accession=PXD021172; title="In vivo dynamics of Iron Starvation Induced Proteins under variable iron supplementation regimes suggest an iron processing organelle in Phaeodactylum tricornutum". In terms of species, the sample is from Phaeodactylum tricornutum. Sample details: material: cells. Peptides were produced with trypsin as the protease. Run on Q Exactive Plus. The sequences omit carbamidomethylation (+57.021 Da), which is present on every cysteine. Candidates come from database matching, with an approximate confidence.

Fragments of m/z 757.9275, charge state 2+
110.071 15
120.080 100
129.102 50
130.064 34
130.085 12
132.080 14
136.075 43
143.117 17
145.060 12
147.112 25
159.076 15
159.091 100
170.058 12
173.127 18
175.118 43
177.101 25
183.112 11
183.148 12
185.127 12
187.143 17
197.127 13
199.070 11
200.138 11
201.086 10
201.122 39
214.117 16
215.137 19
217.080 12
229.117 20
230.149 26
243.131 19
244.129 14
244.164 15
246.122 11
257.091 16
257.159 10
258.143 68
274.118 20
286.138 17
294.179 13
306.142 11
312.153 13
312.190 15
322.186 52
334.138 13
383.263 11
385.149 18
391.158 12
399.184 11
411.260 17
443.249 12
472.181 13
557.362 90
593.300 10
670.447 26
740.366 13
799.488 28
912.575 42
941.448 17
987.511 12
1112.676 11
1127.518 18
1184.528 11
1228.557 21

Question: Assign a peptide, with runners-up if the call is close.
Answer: WSESILEIPTLVK (99%)

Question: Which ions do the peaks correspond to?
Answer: 129.102 -> y1-H2O, 130.085 -> y1-NH3, 147.112 -> y1, 159.091 -> immonium W, 246.122 -> a2, 274.118 -> b2, 294.179 -> internal IPT-H2O, 312.190 -> internal IPT, 385.149 -> b3-H2O, 411.260 -> internal PTLV, 443.249 -> internal ESIL, 472.181 -> b4-H2O, 557.362 -> y5, 670.447 -> y6, 799.488 -> y7, 912.575 -> y8, 1112.676 -> y10